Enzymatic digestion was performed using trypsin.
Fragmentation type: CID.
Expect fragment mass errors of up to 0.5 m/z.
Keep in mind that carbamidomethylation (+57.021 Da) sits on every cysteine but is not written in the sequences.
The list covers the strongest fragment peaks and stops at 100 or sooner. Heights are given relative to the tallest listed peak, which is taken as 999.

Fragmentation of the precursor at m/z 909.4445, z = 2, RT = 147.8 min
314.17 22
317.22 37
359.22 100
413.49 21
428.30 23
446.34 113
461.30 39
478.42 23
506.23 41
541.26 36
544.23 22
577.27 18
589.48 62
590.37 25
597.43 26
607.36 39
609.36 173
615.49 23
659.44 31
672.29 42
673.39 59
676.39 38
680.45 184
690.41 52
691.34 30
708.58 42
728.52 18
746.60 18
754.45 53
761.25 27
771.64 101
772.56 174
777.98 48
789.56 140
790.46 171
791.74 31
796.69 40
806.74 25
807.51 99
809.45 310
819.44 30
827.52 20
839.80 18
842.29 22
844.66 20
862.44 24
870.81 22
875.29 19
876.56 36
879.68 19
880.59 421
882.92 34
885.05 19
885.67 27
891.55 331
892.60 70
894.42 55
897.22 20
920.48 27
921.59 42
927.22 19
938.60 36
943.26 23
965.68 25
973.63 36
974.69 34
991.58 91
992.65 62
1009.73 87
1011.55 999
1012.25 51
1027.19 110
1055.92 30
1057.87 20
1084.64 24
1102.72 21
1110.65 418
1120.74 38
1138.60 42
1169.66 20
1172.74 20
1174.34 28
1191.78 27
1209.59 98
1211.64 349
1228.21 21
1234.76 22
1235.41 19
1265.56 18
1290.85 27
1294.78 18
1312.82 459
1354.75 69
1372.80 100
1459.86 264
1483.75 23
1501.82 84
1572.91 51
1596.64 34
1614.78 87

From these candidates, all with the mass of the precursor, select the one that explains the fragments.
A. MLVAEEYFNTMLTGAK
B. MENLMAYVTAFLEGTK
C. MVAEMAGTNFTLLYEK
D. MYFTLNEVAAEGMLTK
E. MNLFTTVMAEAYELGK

Best fit: E

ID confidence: 99%
Annotated peaks:
  1011.55 y9
  1312.82 y12
  880.59 y8
  1110.65 y10
  1211.64 y11
  809.45 y7
  1459.86 y13
  680.45 y6
  609.36 y5
  790.46 b7-NH3
  789.56 b7-H2O
  446.34 y4
  359.22 b3
  1372.80 b12
  807.51 b7
  1209.59 b11
  991.58 b9-H2O
  1614.78 b14
  1009.73 b9
  1501.82 b13
  1354.75 b12-H2O
  589.48 b5-H2O
  690.41 b6-H2O
  1572.91 y14
  921.59 b8-NH3
  1138.60 b10
  607.36 b5
  317.22 y3
  938.60 b8
  920.48 b8-H2O
  862.44 y8-H2O
  1483.75 b13-H2O
  478.42 a4
  428.30 y4-H2O
  1294.78 y12-H2O